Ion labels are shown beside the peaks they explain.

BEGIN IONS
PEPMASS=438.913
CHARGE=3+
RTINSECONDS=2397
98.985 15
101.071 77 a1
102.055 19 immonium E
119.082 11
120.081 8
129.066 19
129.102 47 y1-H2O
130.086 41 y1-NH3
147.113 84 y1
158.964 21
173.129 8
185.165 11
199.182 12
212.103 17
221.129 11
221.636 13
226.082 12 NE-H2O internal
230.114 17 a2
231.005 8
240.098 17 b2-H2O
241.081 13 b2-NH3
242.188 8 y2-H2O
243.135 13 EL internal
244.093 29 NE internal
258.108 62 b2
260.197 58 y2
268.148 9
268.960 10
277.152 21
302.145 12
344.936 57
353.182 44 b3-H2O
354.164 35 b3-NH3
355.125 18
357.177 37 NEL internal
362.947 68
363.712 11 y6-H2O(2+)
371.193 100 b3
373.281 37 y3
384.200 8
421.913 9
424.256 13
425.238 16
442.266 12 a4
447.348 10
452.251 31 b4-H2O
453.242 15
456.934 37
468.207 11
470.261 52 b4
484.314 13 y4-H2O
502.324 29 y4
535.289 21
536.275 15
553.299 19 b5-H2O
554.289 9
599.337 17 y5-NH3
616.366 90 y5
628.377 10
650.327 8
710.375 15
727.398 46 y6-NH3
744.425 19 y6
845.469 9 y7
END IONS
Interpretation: QELVTQNELLK [near certain]
PTMs: none
Monoisotopic mass: 1313.7191 Da
Backbone bonds with an ion: 9 of 10
Protein's organism: Homo sapiens

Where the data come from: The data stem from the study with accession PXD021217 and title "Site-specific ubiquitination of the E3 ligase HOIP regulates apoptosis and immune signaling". Biological source: Homo sapiens. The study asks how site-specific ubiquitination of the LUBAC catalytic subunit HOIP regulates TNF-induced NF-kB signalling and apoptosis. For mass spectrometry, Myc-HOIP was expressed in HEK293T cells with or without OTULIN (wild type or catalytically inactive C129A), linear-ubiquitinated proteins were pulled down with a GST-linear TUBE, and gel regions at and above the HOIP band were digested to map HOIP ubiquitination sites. Sample details: strain: HEK293T; material: cells; extract: GST-linear TUBE pulldown, in-gel tryptic digest. Enzymatic digestion was performed using trypsin. Instrument: Q Exactive, HCD.